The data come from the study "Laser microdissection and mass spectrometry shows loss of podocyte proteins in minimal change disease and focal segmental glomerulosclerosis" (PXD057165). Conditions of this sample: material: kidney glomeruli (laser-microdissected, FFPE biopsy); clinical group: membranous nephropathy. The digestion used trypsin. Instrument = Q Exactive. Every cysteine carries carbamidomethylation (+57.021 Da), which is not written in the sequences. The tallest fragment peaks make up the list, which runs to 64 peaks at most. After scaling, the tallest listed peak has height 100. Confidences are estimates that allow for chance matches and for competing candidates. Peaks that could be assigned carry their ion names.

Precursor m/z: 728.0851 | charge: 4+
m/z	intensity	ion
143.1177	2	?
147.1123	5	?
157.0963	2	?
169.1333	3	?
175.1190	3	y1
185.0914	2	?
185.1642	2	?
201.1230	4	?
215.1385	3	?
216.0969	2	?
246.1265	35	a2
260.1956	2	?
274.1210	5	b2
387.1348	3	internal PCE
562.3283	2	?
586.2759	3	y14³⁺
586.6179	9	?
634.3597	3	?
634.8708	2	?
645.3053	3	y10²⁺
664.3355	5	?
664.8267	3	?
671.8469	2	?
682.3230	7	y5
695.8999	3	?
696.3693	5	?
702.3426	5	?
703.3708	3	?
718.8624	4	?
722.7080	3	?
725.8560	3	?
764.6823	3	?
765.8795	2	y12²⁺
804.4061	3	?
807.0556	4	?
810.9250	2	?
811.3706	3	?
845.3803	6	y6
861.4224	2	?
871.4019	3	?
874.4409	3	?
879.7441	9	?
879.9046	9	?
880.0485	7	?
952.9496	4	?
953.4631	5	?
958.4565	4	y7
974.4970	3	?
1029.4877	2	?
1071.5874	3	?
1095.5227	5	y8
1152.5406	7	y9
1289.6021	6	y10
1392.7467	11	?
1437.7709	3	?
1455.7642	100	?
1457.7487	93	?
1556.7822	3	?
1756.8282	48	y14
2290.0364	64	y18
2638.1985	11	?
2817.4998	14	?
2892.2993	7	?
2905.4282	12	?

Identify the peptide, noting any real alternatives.
CISMKPCEFPEIQHGHLYYENTR
Match confidence: 99%

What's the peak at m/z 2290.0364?
The ion at m/z 2290.0364 is y18, corresponding to the last 18 residues (PCEFPEIQHGHLYYENTR), charge 1+.

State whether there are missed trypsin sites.
None were missed.